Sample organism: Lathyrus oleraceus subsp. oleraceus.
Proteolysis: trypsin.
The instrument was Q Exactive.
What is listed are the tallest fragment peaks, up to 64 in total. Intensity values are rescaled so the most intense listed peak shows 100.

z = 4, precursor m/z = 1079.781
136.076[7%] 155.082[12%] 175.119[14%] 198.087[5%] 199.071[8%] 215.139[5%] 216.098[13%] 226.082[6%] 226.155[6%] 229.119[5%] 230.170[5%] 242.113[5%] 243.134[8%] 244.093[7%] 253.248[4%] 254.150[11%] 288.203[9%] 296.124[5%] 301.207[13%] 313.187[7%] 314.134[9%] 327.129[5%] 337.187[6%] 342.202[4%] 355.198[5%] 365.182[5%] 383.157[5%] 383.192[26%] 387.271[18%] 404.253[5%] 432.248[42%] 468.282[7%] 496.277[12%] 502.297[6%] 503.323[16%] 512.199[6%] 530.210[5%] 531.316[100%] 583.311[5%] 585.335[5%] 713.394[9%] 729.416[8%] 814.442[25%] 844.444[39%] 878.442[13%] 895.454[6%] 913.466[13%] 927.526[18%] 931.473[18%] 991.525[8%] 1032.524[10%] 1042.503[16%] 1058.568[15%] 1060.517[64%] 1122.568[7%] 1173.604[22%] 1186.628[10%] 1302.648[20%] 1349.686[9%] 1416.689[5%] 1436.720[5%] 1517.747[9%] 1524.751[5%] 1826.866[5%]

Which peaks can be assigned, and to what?
136.076 (imm(Y)), 155.082 (internal PG), 175.119 (y1), 198.087 (internal NT-H2O), 215.139 (internal LT), 216.098 (internal NT), 226.082 (internal EN-H2O), 229.119 (internal VE), 230.170 (cleaved tag), 242.113 (internal SPG), 243.134 (internal EI), 244.093 (internal EN), 254.150 (internal PGV), 288.203 (y2), 296.124 (internal PTD-H2O), 301.207 (b1), 314.134 (internal PTD), 342.202 (internal VEL), 355.198 (internal ISPG), 383.192 (internal PGVE), 387.271 (y3), 404.253 (a2), 432.248 (b2), 496.277 (internal PGVEL), 502.297 (y4), 503.323 (a3), 530.210 (internal PTDSE), 531.316 (b3), 585.335 (y5-CH4SO), 713.394 (y6-CH4SO), 729.416 (b5), 814.442 (y7-CH4SO), 844.444 (b6), 878.442 (y7), 913.466 (b7-H2O), 927.526 (y8-CH4SO), 931.473 (b7), 991.525 (y8), 1032.524 (a8), 1042.503 (b8-H2O), 1058.568 (y9-CH4SO), 1060.517 (b8), 1122.568 (y9), 1173.604 (b9), 1186.628 (y10-CH4SO), 1302.648 (b10), 1349.686 (y11-CH4SO), 1416.689 (b11), 1436.720 (y12-CH4SO), 1517.747 (b12), 1826.866 (y16-CH4SO)

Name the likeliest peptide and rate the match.
1. [TMT6plex]-AMVPTDSEIENTNISPGVELVESSSSYQMLTQM[Oxidation]DVLR | very strong, 99%

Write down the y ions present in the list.
y1, y2, y3, y4, y7, y8 and y9.

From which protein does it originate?
CBS domain-containing protein (KIW84_058323, A0A9D4X4N2, Pisum sativum), residues 165 to 201.